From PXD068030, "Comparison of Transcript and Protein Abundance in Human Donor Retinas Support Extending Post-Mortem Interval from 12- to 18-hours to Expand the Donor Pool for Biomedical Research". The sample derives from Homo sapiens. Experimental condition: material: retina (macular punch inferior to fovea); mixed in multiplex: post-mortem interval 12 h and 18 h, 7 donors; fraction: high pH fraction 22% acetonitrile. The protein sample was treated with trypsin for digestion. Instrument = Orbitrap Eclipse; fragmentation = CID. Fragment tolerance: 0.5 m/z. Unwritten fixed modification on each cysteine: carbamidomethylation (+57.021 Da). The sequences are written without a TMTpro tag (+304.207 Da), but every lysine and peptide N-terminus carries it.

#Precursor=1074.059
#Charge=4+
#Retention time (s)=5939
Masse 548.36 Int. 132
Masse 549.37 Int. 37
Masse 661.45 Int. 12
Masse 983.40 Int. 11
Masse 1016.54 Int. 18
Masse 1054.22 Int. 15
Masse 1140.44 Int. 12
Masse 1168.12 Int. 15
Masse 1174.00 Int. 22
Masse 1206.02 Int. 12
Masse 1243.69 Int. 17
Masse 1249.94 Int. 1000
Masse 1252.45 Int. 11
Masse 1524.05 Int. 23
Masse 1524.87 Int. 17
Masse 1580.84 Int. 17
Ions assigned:
548.36	y2
661.45	y3
1524.05	b26++
549.37	y2 iso1
Sequences that fit:
1) VVDNPIYLSDM[Oxidation]GAALTGAESHELQDVLEETNIPK 0.60
Measured neutral mass: 4292.207 Da